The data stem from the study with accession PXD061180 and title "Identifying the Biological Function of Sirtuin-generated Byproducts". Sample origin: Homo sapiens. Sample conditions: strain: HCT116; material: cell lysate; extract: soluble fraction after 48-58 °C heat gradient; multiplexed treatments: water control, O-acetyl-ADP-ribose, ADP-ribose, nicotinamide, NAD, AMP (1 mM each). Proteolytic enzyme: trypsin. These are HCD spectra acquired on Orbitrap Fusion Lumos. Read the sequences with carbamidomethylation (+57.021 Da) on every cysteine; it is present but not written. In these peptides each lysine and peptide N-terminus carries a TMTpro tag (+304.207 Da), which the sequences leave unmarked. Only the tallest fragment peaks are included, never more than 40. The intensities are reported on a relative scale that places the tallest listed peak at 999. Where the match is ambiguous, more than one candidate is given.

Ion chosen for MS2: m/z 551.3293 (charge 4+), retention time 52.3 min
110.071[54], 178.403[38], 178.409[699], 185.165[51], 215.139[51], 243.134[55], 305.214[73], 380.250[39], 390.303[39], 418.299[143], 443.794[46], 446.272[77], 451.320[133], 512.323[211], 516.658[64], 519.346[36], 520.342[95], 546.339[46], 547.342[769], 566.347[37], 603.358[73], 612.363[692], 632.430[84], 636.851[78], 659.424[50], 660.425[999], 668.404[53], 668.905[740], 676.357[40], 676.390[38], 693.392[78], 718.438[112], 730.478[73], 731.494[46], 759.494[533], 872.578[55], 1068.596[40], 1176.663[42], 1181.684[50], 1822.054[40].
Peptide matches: {"LELVLEAHRP(+15.99)ICK": "60%", "LELVLEAH(+15.99)RPICK": "10%"}
Precursor neutral mass: 2201.288 Da
Fragment annotation for the leading candidate: y1 at 451.320, b1 at 418.299, b2 at 547.342, b3 at 660.425, b4 at 759.494, b5 at 872.578, a1 at 390.303, a2 at 519.346, a3 at 632.430, a4 at 731.494, internal EL-CO at 215.139, internal EL at 243.134, imm H at 110.071, tag ion at 305.214